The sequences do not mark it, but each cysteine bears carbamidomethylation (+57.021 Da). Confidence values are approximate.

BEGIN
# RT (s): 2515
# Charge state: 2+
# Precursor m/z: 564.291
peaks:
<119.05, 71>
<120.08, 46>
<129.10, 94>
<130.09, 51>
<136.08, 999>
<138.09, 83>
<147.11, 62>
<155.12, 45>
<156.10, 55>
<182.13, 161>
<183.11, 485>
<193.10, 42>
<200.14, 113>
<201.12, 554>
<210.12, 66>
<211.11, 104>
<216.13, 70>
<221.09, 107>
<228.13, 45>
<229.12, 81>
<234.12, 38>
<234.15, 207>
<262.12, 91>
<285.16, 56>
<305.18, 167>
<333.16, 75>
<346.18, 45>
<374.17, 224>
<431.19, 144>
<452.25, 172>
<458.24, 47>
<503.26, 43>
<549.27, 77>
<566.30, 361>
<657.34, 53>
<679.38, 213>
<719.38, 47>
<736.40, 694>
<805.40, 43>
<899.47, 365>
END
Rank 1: Q(deam)VYGLNFASK
Probability: 98%
Chemical formula: C52H78N12O16 | Calculated monoisotopic mass: 1126.5659 Da | Matched intensity: 81% | Backbone bonds with an ion: 8 of 9 | Protein: Ena/VASP-like protein (EVL, Q9UI08) | Species: Homo sapiens | Precursor neutral mass: 1126.567 Da | Order not fixed by the main ion series: Q1-V2
Assigned peaks:
- 136.08: imm Y
- 736.40: y7
- 201.12: a2
- 899.47: y8
- 566.30: y5
- 374.17: b3-18
- 679.38: y6
- 234.15: y2
- 452.25: y4
- 305.18: y3
- 431.19: b4-18
- 200.14: int LN-28
- 221.09: int YG
- 211.11: b2-18
- 129.10: y1-18
- 262.12: int NF
- 229.12: b2
- 549.27: y5-17
- 333.16: int NFA
- 216.13: y2-18
- 147.11: y1
- 285.16: int GLN
- 130.09: y1-17
- 120.08: imm F
- 228.13: int LN
- 193.10: int YG-28
- 234.12: int NF-28

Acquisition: This one is from Homo sapiens. Proteins were subjected to digestion with trypsin. Fragmentation used: HCD.